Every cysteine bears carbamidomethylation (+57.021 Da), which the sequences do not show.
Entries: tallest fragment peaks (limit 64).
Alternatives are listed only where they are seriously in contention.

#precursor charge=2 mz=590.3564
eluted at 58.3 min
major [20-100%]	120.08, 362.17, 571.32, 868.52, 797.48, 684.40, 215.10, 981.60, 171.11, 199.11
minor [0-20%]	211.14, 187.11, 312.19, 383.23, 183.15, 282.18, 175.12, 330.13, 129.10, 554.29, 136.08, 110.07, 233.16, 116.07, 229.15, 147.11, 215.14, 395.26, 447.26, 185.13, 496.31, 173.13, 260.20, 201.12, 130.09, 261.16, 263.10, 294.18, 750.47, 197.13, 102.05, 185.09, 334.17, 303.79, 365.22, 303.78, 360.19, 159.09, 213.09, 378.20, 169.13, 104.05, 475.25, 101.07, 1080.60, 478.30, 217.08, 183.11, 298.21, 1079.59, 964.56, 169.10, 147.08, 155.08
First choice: TPLALIPLGER 0.99
PTMs: none; Chemical formula: C54H94N14O15; Mass error: -3.4 ppm; Share of listed intensity explained: 42%; Cleavages seen: 6 of 10; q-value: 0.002; Protein: Condensin-2 complex subunit H2 (LOC116306911, A0A6P8J0B5); Residues: 155-165; Observed mass: 1178.698 Da
Annotated peaks:
175.12: y1+
571.32: y5+
684.40: y6+
797.48: y7+
868.52: y8+
981.60: y9+
199.11: b2+
312.19: b3+
383.23: b4+
496.31: b5+
554.29: y5-NH3+
294.18: b3-H2O+
365.22: b4-H2O+
478.30: b5-H2O+
171.11: a2+
282.18: internal-PLA
298.21: internal-LAL
395.26: internal-PLAL
102.05: imm E

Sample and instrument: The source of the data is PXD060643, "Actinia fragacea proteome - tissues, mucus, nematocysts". Species sampled: Actinia fragacea. Proteins were subjected to digestion with trypsin. Instrument: Q Exactive HF, HCD.